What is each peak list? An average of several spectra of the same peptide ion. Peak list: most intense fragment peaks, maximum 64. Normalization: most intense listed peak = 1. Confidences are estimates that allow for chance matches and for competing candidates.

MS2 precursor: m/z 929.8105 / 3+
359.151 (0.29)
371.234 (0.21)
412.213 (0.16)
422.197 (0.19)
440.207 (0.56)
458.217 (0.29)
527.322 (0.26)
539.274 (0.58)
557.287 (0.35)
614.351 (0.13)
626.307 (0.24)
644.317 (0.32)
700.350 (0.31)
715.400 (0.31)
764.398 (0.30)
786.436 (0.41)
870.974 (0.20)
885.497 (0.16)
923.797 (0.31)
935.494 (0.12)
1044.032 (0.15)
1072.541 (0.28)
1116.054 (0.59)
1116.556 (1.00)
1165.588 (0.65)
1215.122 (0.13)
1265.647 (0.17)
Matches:
1. EQTVVSGSMEVLKPC(+57.02)WAVATSGVPVR (98%)
Matched intensity: 92%
Annotated peaks: 371.23 y3, 527.32 y5, 614.35 y6, 715.40 y7, 786.44 y8, 885.50 y9, 700.35 y13²⁺, 764.40 y14²⁺, 1044.03 y19²⁺, 1072.54 y20²⁺, 1116.05 y21²⁺, 1165.59 y22²⁺, 1215.12 y23²⁺, 1265.65 y24²⁺, 359.15 b3, 458.22 b4, 557.29 b5, 644.32 b6, 440.21 b4-H2O, 539.27 b5-H2O, 626.31 b6-H2O, 923.80 precursor-H2O³⁺, 1116.56 y21²⁺ 13C

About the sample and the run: Source species: Zea mays. For these spectra the fragmentation method was CID.